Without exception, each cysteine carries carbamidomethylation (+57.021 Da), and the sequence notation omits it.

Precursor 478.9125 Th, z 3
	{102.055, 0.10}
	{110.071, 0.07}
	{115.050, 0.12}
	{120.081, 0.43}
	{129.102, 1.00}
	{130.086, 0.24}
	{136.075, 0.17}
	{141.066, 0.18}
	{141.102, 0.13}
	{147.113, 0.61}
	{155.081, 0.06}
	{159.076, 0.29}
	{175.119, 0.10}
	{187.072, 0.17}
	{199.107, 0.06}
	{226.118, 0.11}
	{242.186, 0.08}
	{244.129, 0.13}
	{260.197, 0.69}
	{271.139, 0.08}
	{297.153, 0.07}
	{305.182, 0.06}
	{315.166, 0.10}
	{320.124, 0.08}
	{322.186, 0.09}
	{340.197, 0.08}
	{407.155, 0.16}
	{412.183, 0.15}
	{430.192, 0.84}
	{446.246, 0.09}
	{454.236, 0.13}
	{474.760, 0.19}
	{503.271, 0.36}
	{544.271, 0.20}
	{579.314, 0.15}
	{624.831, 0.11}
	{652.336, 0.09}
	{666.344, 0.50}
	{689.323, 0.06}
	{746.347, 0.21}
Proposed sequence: GEKDPK(gg)SGFDIK
Estimated probability: 0.99
PTMs: a diglycine remnant of ubiquitin on K6; Formula: C62H99N17O22; Monoisotopic mass: 1433.7151 Da; Cleavages seen: 7 of 11; Source protein: Cytoplasmic FMR1-interacting protein 1 (Cyfip1, Q7TMB8); Order not fixed by the main ion series: G1-E2, P5-K6, G8-D10
Peak annotations:
129.102 → y1-H2O
430.192 → b4
260.197 → y2
147.113 → y1
666.344 → y6
120.081 → immonium F
503.271 → y8²⁺
159.076 → a2
130.086 → y1-NH3
746.347 → internal PK(gg)SGFD
187.072 → b2
407.155 → internal SGFD
579.314 → y5
412.183 → b4-H2O
244.129 → internal KD
624.831 → y10²⁺
102.055 → immonium E
315.166 → b3
340.197 → internal PK(gg)
320.124 → internal GFD
242.186 → y2-H2O
297.153 → b3-H2O

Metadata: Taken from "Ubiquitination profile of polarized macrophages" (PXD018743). The sample under study is from Mus musculus. The sample: material: macrophages; treatment: vehicle (PBS); extract: K-ε-GG ubiquitin remnant peptide enrichment. Proteins were proteolysed with trypsin. Mass spectrometer Q Exactive, fragmentation HCD.